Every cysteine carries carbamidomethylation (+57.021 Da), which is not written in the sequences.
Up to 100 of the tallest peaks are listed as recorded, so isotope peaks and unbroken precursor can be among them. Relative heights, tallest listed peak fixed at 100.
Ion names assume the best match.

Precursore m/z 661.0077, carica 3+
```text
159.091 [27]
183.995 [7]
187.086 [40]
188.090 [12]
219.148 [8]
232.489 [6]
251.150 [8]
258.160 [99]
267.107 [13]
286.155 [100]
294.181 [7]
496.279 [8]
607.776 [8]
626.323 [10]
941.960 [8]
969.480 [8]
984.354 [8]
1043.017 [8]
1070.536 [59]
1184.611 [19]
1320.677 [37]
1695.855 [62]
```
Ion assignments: 294.181 = y2, 496.279 = y4, 969.480 = y8, 1070.536 = y9, 1320.677 = y11, 1695.855 = y14, 286.155 = b2, 258.160 = a2, 251.150 = internal-HL, 267.107 = internal-EH, 159.091 = immonium W
What it could be:
1. VWVFEHLTTDKETTFK - 90%
Precursor error: +1.0 ppm | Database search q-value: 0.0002 | From protein: Cobalt-precorrin-6Y C(5,15)-methyltransferase (cbiE, A0A060HT52) | Residues: 193-208 | Protein's organism: Nitrososphaera viennensis | Order taken from the database: V1-W2, V3-E5, H6-L7, T9-E12, F15-K16

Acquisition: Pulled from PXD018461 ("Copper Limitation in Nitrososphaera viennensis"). Species: Nitrososphaera viennensis EN76. The proteins underwent trypsin digestion. The experiment used Q Exactive Plus as its mass spectrometer. Fragments with a clear isotope pattern were recalculated as singly charged ions.